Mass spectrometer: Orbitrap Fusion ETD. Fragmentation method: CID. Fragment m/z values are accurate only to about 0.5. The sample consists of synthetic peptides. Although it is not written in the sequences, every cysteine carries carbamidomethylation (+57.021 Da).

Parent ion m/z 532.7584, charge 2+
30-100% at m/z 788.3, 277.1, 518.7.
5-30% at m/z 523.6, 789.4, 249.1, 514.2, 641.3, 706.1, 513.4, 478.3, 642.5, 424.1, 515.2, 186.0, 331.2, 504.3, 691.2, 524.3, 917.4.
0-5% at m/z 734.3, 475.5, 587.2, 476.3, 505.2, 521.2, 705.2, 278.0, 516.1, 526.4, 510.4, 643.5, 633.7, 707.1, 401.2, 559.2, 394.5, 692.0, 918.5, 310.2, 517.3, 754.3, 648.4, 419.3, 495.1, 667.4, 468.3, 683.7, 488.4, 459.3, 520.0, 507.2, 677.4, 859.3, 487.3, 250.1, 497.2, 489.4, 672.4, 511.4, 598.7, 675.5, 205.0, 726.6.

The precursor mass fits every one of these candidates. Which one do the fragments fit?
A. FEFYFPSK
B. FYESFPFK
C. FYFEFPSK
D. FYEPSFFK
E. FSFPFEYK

Which one? A, FEFYFPSK. Per candidate, the matched b and y ions number 11 for A, 4 for B, 8 for C, 4 for D and 5 for E.

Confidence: 0.99
Ion assignments:
m/z 331.2: y3
m/z 478.3: y4
m/z 641.3: y5
m/z 788.3: y6
m/z 917.4: y7
m/z 277.1: b2
m/z 424.1: b3
m/z 587.2: b4
m/z 734.3: b5
m/z 249.1: a2
m/z 523.6: p-18^2+
m/z 642.5: y5 iso1
m/z 789.4: y6 iso1